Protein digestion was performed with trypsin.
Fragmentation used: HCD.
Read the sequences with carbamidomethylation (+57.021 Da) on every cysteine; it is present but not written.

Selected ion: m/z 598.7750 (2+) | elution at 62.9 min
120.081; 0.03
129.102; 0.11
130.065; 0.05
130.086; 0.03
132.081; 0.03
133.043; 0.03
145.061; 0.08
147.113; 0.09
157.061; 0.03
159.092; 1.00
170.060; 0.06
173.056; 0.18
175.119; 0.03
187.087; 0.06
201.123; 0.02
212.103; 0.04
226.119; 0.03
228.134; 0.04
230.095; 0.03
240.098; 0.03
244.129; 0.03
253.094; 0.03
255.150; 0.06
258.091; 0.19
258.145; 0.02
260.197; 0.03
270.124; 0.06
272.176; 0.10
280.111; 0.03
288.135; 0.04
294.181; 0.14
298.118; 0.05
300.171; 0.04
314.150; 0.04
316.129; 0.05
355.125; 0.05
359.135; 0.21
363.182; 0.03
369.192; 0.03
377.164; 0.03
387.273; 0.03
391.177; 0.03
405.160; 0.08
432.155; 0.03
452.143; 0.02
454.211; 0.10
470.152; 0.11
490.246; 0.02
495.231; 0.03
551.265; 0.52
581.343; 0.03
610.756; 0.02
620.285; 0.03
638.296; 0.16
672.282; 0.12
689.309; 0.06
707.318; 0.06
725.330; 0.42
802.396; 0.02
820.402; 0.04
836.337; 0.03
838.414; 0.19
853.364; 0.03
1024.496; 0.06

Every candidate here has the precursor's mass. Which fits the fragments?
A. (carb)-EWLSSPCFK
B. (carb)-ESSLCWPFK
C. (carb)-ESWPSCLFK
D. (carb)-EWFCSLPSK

A = (carb)-EWLSSPCFK.

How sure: very high
Fragment matches: 120.081 = imm(F), 129.102 = y1-H2O, 130.086 = y1-NH3, 133.043 = imm(C(cam)), 145.061 = a1, 147.113 = y1, 159.092 = imm(W), 173.056 = b1, 201.123 = int. LS, 230.095 = int. PC-CO, 258.091 = int. PC, 272.176 = int. WL-CO, 294.181 = y2, 300.171 = int. WL, 359.135 = b2, 405.160 = int. PCF, 432.155 = int. SSPC, 454.211 = y3, 551.265 = y4, 620.285 = y5-H2O, 638.296 = y5, 707.318 = y6-H2O, 725.330 = y6, 820.402 = y7-H2O, 838.414 = y7, 1024.496 = y8